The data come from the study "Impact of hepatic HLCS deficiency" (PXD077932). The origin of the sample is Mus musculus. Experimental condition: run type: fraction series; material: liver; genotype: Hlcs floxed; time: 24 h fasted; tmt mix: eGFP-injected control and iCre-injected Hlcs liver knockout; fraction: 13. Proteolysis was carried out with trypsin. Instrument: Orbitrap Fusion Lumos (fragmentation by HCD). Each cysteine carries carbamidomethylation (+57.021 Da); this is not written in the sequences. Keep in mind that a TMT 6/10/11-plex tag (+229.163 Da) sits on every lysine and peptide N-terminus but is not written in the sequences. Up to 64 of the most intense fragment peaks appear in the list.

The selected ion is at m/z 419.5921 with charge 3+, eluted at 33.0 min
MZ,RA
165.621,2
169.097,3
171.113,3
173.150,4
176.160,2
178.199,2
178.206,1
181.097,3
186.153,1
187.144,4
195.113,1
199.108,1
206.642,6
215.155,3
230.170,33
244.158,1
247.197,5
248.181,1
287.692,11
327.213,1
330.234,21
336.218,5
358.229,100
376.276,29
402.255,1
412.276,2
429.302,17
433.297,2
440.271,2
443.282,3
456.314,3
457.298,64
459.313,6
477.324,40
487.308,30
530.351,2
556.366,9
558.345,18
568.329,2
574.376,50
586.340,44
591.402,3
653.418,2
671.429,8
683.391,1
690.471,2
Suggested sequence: QVEPPTK
Match confidence: confident, 99%
Not ruled out: none found
Chemical formula: C51[13C]8H99N11[15N]2O16
Calculated monoisotopic mass: 1255.7542 Da
Backbone bonds with an ion: 6 of 6
From protein: Elongation factor 1-delta (Eef1d, P57776)
Stretches of unproven order: none
Peak identities: internal-PT-CO 171.113, internal-PT-H2O 181.097, internal-PP 195.113, internal-PT 199.108, cleaved tag 230.170, y3(2+) 287.692, y4-H2O(2+) 327.213, a1 330.234, y4(2+) 336.218, b1 358.229, y1 376.276, a2 429.302, b2-NH3 440.271, b2 457.298, y2-H2O 459.313, y2 477.324, y3-H2O 556.366, a3 558.345, b3-H2O 568.329, y3 574.376, b3 586.340, y4-H2O 653.418, y4 671.429, b4 683.391